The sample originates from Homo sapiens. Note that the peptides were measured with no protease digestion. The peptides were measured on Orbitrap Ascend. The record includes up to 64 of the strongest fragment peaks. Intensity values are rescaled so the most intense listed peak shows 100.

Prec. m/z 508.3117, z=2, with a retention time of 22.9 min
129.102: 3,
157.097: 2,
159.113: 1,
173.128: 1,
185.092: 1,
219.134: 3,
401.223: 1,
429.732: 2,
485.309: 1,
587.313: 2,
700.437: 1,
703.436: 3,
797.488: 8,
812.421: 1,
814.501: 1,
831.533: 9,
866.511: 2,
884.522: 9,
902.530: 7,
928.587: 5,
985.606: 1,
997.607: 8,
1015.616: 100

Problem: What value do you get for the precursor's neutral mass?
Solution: The calculation (m/z − 1.00728) × 2 returns 1014.609 Da.

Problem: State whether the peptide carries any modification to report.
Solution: None.

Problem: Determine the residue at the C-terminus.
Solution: That is leucine or isoleucine (L/I).

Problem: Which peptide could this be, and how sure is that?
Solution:
* SPKKKDLSL	99%

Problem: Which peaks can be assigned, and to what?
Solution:
219.13  y2
703.44  y6
831.53  y7
928.59  y8
185.09  b2
797.49  b7
884.52  b8
814.50  y7-NH3
866.51  b8-H2O
157.10  a2
1015.62  precursor
485.31  internal-KKDL

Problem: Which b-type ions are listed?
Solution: b2, b7 and b8.

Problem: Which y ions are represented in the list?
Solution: y2, y6, y7 and y8.

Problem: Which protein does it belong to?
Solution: Stathmin-2 (STMN2, Q93045), residues 73 to 81.